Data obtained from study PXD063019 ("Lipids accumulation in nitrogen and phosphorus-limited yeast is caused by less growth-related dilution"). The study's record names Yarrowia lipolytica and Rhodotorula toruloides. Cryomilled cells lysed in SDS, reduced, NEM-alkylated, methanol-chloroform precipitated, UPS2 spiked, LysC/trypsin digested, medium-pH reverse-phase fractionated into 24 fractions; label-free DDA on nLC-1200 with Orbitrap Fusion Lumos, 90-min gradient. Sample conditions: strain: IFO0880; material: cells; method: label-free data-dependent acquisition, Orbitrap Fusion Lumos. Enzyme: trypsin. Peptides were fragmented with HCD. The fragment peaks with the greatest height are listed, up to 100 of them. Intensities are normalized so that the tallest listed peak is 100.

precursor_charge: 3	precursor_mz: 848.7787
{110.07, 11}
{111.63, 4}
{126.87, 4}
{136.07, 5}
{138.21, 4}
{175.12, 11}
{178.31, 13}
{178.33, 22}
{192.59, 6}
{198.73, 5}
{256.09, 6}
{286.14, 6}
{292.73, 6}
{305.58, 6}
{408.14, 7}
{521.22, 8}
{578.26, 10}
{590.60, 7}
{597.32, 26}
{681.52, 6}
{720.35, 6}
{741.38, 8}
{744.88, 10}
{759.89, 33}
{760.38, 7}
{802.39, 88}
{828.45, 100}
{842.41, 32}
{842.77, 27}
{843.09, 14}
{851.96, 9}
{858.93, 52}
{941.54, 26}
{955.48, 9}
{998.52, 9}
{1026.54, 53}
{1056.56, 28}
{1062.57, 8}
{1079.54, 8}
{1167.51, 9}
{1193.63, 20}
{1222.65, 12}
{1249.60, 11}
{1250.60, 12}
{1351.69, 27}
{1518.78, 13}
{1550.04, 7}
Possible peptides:
* RDWVGIDIAPVEHDIPESQLVR, 90%
Molecular formula: C113H178N32O35 | Monoisotopic mass: 2543.3132 Da | Precursor mass error: +0.4 ppm | Share of listed intensity explained: 75% | Bond coverage: 8 of 21 | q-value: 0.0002 | Protein: Uncharacterized protein (FGENESH: predicted gene_9.200, A0A0K3CJ72) | Residues: 260-281 | Measured neutral mass: 2543.314 Da | Order not fixed by the main ion series: R1-D7, I8-A9, P10-V11, P16-V21
Matched peaks:
- y(1), 175.12
- y(7), 828.45
- y(8), 941.54
- y(9), 1056.56
- y(10), 1193.63
- y(10)^2+, 597.32
- y(13), 1518.78
- y(13)^2+, 759.89
- y(15)^2+, 851.96
- b(7), 842.41
- b(9), 1026.54
- b(11), 1222.65
- b(12), 1351.69
- b(13)^2+, 744.88
- b(14)^2+, 802.39
- b(15)^2+, 858.93
- p-H2O^3+, 842.77
- p-NH3^3+, 843.09
- internal GID, 286.14
- internal PVEHD, 578.26
- imm. H, 110.07